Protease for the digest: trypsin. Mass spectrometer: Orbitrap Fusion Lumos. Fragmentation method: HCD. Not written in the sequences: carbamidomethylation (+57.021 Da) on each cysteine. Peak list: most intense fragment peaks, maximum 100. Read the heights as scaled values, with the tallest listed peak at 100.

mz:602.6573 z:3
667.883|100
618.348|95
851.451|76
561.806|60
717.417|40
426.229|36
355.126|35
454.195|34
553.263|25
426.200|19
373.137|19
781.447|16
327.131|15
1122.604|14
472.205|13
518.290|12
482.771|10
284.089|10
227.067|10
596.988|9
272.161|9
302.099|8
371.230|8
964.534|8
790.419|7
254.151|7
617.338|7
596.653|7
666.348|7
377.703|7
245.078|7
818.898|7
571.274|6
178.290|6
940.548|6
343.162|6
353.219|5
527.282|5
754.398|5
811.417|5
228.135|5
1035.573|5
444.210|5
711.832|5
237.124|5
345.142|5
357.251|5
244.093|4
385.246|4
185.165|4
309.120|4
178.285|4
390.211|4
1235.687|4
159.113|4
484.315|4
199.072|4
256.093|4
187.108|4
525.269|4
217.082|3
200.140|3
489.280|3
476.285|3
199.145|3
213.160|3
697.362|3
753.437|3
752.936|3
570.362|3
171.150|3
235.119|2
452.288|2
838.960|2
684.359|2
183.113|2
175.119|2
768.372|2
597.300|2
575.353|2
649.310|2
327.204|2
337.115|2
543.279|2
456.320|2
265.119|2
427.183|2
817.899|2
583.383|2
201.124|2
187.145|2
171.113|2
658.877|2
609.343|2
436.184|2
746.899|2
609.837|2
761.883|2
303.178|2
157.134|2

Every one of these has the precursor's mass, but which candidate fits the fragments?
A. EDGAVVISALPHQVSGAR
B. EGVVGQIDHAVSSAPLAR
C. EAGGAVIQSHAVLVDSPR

Chosen: A (EDGAVVISALPHQVSGAR). Matching b and y ions: 28 for A, 2 for B and 3 for C.

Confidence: 99%
Interpreted peaks:
159.113: VS-CO internal
171.113: AV internal
171.150: VV-CO internal
175.119: y1+
183.113: IS-H2O internal
185.165: VI-CO internal
187.108: VS internal
199.145: VV internal
200.140: QV-CO internal
201.124: IS internal
213.160: VI internal
217.082: a2+
227.067: b2-H2O+
228.135: QV internal
235.119: PH internal
244.093: DGA internal
245.078: b2+
254.151: ISA-H2O internal
272.161: ISA internal
284.089: b3-H2O+
302.099: b3+
303.178: y3+
327.204: GAVV internal
343.162: DGAV internal
345.142: a4+
355.126: b4-H2O+
371.230: VISA internal
373.137: b4+
377.703: y7++
385.246: ISAL internal
390.211: y4+
426.229: y8++
444.210: a5+
454.195: b5-H2O+
472.205: b5+
482.771: y9++
489.280: y5+
518.290: y10++
543.279: a6+
553.263: b6-H2O+
561.806: y11++
571.274: b6+
596.653: precursor-H2O+++
596.988: precursor-NH3+++
609.343: y12-H2O++
609.837: y12-NH3++
617.338: y6+
618.348: y12++
658.877: y13-H2O++
666.348: b7-H2O+
667.883: y13++
684.359: b7+
717.417: y14++
752.936: y15++
753.437: y15++ M+1
754.398: y7+
781.447: y16++
838.960: y17++
851.451: y8+
964.534: y9+
1035.573: y10+
1122.604: y11+
1235.687: y12+